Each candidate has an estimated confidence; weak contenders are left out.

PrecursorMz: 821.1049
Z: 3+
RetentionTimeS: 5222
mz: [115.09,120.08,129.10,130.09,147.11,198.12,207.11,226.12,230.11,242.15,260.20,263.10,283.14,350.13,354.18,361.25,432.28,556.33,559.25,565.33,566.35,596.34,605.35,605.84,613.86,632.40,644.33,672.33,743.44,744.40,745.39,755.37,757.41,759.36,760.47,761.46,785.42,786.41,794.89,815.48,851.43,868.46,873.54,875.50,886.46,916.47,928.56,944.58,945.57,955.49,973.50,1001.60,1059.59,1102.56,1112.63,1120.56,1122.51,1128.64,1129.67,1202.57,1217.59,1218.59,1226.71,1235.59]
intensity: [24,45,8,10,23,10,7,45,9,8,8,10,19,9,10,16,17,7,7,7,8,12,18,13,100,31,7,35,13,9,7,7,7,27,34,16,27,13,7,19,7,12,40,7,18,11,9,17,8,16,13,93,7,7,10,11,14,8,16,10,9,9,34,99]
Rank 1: IPEFGQLTSFDPQGALQSIATIK
Assignment confidence: 95%
Monoisotopic mass: 2460.2900 Da; Matched intensity: 73%; Backbone bonds with an ion: 15 of 22; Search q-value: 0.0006
Peaks accounted for: {"120.08": "F immonium", "129.10": "y1-H2O", "130.09": "y1-NH3", "147.11": "y1", "198.12": "int. PQ-CO", "226.12": "int. PQ", "242.15": "int. QL", "260.20": "y2", "263.10": "int. FD", "283.14": "int. PQG", "350.13": "int. SFD", "354.18": "int. PQGA", "361.25": "y3", "432.28": "y4", "556.33": "y11-H2O^2+", "559.25": "int. PEFGQ", "565.33": "y11^2+", "605.35": "y12-NH3^2+", "613.86": "y12^2+", "632.40": "y6", "672.33": "b6", "785.42": "b7", "868.46": "b8-H2O", "873.54": "y8", "886.46": "b8", "944.58": "y9", "955.49": "b9-H2O", "973.50": "b9", "1001.60": "y10", "1102.56": "b10-H2O", "1112.63": "y11-NH3", "1120.56": "b10", "1129.67": "y11", "1217.59": "b11-H2O", "1226.71": "y12", "1235.59": "b11"}

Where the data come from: Taxonomy: Rattus norvegicus. Experimental condition: material: decellularized polycaprolactone fiber reinforced biotube. Enzyme used for proteolysis: trypsin. The fragmentation method was HCD, and the measurements were made on Orbitrap Fusion.